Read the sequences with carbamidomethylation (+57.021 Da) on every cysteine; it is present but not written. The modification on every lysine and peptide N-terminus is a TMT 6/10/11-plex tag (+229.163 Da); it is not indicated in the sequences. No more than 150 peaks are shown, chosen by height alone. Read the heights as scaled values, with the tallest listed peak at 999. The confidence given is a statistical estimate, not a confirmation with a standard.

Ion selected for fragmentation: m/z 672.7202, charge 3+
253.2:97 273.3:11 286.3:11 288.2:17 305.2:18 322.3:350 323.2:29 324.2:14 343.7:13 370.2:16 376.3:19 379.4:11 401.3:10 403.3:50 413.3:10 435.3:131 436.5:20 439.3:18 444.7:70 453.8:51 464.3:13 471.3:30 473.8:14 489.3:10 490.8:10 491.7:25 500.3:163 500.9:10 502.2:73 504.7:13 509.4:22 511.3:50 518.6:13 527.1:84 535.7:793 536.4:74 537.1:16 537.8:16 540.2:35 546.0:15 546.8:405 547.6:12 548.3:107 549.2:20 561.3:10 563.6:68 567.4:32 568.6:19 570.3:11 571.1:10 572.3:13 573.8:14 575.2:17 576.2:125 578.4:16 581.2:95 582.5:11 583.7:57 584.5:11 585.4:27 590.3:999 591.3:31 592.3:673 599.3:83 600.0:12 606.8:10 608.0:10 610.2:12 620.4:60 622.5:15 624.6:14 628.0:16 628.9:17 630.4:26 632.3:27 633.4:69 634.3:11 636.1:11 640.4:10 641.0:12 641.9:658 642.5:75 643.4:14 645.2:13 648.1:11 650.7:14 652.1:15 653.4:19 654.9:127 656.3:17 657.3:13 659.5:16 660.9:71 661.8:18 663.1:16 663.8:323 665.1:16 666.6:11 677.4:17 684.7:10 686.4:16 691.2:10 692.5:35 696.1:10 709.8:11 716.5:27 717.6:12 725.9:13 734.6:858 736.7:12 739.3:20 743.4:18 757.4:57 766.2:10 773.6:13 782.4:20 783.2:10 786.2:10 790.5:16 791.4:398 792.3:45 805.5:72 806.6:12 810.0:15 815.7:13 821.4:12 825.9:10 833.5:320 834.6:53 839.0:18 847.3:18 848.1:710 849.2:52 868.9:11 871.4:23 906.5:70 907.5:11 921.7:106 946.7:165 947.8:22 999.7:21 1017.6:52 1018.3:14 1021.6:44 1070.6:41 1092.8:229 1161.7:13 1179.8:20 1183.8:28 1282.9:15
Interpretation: QIQSANQALVGELLFR
Confidence: confident, 99%
PTMs: only the fixed ones | Calculated monoisotopic mass: 2015.1367 Da | Precursor mass error: +1.0 ppm | Cleavages seen: 12 of 15 | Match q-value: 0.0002 | Protein: Cation channel family protein (PAPYR_841, A0ABQ8UZM6) | Species: Paratrimastix pyriformis | Neutral mass: 2015.139 Da
Peak annotations: 734.6 [y_6]; 535.7 [b_8^2+]; 848.1 [b_14^2+]; 592.3 [b_9^2+]; 641.9 [b_10^2+]; 791.4 [b_13^2+]; 322.3 [y_2]; 833.5 [y_7]; 946.7 [y_8]; 500.3 [y_9-18^2+ or b_7^2+]; 435.3 [y_3]; 548.3 [y_4]; 921.7 [b_15^2+]; 581.2 [b_3-18]; 527.1 [b_8-18^2+]; 599.3 [b_3]; 757.4 [b_5]; 834.6 [y_7 iso1]; 1017.6 [y_9]; 1070.6 [b_8]; 471.3 [b_2]; 1183.8 [b_9]; 716.5 [y_6-18]; 630.4 [y_11^2+]; 871.4 [b_6]; 947.8 [y_8 iso1]; 509.4 [y_9^2+]; 436.5 [y_3 iso1]; 549.2 [y_4 iso1]; 717.6 [y_6-18 iso1]

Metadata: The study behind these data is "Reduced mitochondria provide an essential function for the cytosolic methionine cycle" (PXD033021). Species of origin: Paratrimastix pyriformis. Recorded for this sample: material: cells; tmt channels: differential centrifugation subcellular fractions (LOPIT). Proteolysis: trypsin. Tandem mass spectra were obtained on Orbitrap Fusion by means of CID fragmentation. Fragment masses are of low resolution, good to about 0.5 m/z.